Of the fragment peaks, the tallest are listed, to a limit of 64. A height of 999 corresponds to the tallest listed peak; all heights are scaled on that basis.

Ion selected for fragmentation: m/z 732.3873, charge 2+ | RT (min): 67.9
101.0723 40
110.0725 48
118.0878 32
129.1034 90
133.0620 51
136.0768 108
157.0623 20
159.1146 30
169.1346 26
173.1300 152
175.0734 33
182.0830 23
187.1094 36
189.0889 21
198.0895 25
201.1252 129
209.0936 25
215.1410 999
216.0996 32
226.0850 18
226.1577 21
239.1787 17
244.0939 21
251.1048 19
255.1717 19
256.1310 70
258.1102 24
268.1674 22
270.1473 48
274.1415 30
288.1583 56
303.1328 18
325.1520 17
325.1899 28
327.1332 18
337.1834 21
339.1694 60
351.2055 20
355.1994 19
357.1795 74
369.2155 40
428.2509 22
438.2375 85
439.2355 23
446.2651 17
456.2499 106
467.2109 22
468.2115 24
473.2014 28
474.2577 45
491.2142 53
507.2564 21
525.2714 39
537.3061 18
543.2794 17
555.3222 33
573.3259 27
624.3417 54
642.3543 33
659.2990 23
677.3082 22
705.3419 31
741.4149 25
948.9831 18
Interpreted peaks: y2 (215.1410) | a2 (173.1300) | b2 (201.1252) | b5-H2O (456.2499) | b4-H2O (357.1795) | internal SSV-H2O (256.1310) | b3 (288.1583) | b3-H2O (270.1473) | b5 (474.2577) | Imm-Q (101.0723) | internal SV (187.1094) | internal SS (175.0734) | b7-H2O (642.3543) | b6-H2O (555.3222) | internal SQ (216.0996) | y1 (118.0878) | y7 (705.3419) | internal SV-CO (159.1146) | internal SSV (274.1415) | y3-H2O (325.1899) | b6 (573.3259) | b8-H2O (741.4149) | internal SQ-H2O (198.0895) | internal TS (189.0889) | internal SS-H2O (157.0623) | internal SSQ (303.1328) | a5 (446.2651)
Sequence: SLSSVVSVTSSSQPV - 99%
PTMs: none; Molecular formula: C61H106N16O25; Theoretical neutral mass: 1462.7515 Da; Precursor error: +5.8 ppm; Measured neutral mass: 1462.760 Da; Peptide ends: one end was not made by the enzyme

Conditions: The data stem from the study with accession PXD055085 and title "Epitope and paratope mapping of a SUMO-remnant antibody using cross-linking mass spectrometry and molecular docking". The sample comes from Oryctolagus sp. 'Rabbit_OD'. Antibody denatured in SDC/TCEP, alkylated with chloroacetamide, digested with various proteases (trypsin, chymotrypsin, LysC, GluC, AspN, others); antibody-peptide complexes cross-linked with DSS, DSSO or TBDSPP; nanoLC-MS/MS on Orbitrap instruments, some with FAIMS. Conditions of this sample: material: purified SUMO-remnant antibody; treatment: cross-linked with NQTGG peptide (DSS). The peptides come from proteins digested with chymotrypsin.